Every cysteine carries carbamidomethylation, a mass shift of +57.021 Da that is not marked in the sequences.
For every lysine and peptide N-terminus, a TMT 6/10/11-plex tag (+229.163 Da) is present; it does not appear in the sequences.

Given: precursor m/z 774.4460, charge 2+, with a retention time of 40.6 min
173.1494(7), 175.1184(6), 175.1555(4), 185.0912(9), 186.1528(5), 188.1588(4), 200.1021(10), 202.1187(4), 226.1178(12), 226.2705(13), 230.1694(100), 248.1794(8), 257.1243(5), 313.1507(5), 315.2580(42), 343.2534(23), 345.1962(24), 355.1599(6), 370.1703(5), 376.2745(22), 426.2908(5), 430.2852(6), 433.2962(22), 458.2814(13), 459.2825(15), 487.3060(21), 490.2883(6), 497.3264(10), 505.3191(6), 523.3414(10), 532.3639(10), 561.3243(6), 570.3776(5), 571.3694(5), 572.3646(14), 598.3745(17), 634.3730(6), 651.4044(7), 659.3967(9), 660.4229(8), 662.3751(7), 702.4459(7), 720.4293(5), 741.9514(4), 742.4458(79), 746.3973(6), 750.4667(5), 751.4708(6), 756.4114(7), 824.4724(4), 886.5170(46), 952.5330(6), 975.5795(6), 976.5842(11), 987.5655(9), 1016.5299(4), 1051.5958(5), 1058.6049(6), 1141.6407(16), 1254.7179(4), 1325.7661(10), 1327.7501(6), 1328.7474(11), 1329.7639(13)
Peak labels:
y1 +K 376.2745
y2 +G 433.2962
y3 +V 532.3639
y4 +Q 660.4229
y6 +PE 886.5170
y7 +T 987.5655
y8 +A 1058.6049
b1 +I 343.2534
b2 +M[Oxidation] 490.2883
b3 +A 561.3243
b4 +T 662.3751
b7 +PEQ 1016.5299
y9-CH4SO 1141.6407
b2-CH4SO 426.2908
b3-CH4SO 497.3264
b4-CH4SO 598.3745
b6-CH4SO 824.4724
b7-CH4SO 952.5330
b8-CH4SO 1051.5958
a1 315.2580
parent-CH4SO++ 742.4458
internal PEQ 355.1599
whole tag 230.1694
Best match: IM[Oxidation]ATPEQVGK
Probability: 99%
Theoretical neutral mass: 1546.8795 Da; Error: -1.3 ppm; Backbone bonds with an ion: 8 of 9; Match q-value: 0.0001; From protein: X-ray repair cross-complementing protein 6 (XRCC6, P12956); Species: Homo sapiens; Measured neutral mass: 1546.877 Da; Residues the ladder does not order: P5-E6

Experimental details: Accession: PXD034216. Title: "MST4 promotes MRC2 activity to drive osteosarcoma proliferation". This sample is of Homo sapiens origin. Sample conditions: strain: SaOS-2; material: osteosarcoma cells; tmt mix: MST4 overexpression and empty vector control, three replicates each. For digestion, trypsin was used. How were the spectra acquired? On Orbitrap Fusion, using HCD.